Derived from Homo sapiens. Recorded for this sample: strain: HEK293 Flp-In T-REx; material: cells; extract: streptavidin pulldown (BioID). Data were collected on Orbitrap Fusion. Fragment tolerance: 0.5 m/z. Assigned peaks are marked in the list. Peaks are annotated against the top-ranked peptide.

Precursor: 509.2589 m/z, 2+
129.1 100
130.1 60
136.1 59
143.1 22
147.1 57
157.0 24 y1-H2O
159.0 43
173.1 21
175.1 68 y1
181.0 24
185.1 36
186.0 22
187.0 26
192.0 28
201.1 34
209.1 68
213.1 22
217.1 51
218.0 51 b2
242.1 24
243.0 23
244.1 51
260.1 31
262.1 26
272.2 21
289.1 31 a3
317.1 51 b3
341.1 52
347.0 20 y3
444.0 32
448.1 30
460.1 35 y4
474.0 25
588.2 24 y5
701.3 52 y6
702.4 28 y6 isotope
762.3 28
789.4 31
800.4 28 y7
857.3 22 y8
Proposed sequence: C[+57.0215]GVLQIGDR
Reliability: confident
PTMs: carbamidomethylation on C1
Theoretical neutral mass: 1016.5073 Da
Precursor mass error: -4.0 ppm
From protein: Glutamate receptor-interacting protein 1 (GRIP1, Q9Y3R0)
Position in protein: 515-523
Taxon: Homo sapiens
Order taken from the database: G7-D8